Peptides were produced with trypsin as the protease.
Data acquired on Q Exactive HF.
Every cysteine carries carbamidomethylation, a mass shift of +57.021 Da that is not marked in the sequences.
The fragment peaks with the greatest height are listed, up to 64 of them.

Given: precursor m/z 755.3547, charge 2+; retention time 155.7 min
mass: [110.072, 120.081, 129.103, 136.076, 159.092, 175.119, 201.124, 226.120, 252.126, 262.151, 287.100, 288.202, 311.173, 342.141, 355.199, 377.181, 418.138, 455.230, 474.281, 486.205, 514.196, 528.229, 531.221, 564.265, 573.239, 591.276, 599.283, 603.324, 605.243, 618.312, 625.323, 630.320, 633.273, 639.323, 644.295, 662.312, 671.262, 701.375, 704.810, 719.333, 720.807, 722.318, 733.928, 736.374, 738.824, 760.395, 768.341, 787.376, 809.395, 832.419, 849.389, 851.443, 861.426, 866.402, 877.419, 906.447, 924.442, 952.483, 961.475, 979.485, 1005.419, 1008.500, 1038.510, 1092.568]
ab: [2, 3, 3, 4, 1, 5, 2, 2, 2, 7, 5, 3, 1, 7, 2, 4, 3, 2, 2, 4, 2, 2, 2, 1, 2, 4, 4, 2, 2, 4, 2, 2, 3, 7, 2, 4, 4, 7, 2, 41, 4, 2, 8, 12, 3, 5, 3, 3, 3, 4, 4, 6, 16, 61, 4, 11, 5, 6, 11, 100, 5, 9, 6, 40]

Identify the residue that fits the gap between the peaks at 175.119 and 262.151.
Gap of 87.032 observed, consistent with residue mass 87.032 for serine (S).

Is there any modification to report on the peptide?
Negative.

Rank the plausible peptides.
GDNMILFGAVDDSR - 99%

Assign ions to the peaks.
Imm-F 120.08
y1 175.12
y2 262.15
b3 287.10
y3 377.18
b4 418.14
b5-NH3 514.20
b5 531.22
y5 591.28
y6 662.31
y7 719.33
y8 866.40
y9-H2O 961.48
y9 979.49
y10 1092.57

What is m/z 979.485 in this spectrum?
The peak at m/z 979.485 is the ion y9, which here means the last 9 residues (LFGAVDDSR), charge 1+.

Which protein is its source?
U6 snRNA-associated Sm-like protein LSm1 (LSM1, A0A125YPL4, Toxoplasma gondii), residues 116 to 129.